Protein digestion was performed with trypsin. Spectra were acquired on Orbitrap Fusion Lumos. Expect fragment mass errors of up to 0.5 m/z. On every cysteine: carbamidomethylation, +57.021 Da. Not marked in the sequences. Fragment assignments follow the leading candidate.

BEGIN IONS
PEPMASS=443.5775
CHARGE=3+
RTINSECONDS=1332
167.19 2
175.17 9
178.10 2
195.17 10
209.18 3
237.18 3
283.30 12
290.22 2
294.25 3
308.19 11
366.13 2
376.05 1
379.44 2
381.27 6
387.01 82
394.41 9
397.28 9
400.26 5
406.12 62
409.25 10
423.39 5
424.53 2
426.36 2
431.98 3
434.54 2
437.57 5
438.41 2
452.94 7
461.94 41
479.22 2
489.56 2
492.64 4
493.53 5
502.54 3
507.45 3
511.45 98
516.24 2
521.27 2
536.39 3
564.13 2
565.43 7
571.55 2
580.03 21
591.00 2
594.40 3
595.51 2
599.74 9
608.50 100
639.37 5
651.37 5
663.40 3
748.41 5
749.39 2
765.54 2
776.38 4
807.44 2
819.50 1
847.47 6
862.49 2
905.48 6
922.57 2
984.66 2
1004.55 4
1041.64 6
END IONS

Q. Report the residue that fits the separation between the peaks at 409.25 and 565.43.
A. The step is 156.18; arginine (R) has residue mass 156.10 and matches it.

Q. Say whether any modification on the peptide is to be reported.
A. None.

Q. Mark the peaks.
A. y1+ +R 175.17 | y3+ +PH 409.25 | y4+ +R 565.43 | y4++ 283.30 | y6++ +ID 397.28 | y7++ +E 461.94 | y8++ +V 511.45 | y9++ +H 580.03 | y9+++ 387.01 | y10++ +G 608.50 | y10+++ 406.12 | b3+ +IGH 308.19 | b5+ +VE 536.39 | y2-H2O+ 294.25 | y5-NH3+ 663.40 | y7-NH3+ 905.48 | y8-NH3+ 1004.55 | b4-H2O++ 195.17 | y10-H2O++ or y10-NH3++ 599.74

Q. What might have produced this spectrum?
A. IGHVEIDRPHR
Match probability: 99%